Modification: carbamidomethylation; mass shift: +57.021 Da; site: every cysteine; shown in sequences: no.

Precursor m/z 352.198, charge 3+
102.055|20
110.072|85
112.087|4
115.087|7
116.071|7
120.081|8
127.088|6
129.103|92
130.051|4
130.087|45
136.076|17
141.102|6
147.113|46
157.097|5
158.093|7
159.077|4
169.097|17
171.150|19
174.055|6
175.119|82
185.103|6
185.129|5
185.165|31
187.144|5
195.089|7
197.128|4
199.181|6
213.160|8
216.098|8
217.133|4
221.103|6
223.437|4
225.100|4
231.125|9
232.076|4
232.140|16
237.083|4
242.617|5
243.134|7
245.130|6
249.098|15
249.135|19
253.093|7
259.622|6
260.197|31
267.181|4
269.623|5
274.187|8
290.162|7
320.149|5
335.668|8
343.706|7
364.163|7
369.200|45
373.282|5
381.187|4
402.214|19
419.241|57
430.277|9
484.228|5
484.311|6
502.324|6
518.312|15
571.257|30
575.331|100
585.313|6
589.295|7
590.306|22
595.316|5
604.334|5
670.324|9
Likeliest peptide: KHDATELIK, strong, 90%
Bonds covered: 5 of 8
From protein: S-formylglutathione hydrolase (NCU00173, Q7RXB4)
Position in protein: 282-290
Species: Neurospora crassa
Observed mass: 1053.572 Da
Peak assignments: 147.11 y1+, 260.20 y2+, 373.28 y3+, 187.14 y3++, 502.32 y4+, 381.19 b3+, 129.10 y1-H2O+, 130.09 y1-NH3+, 484.31 y4-H2O+, 249.14 b2-NH3+, 364.16 b3-NH3+, 102.06 imm. E, 110.07 imm. H

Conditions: In terms of species, the sample is from Neurospora crassa. Sample conditions: strain: FGSC 2489; genotype: wild type; medium: Vogel's salts, pre-grown on 2% sucrose; treatment: D-galacturonic acid + L-rhamnose; dose: 1 mM each; time: 2 minute. enzyme=trypsin. Acquisition instrument: Q Exactive.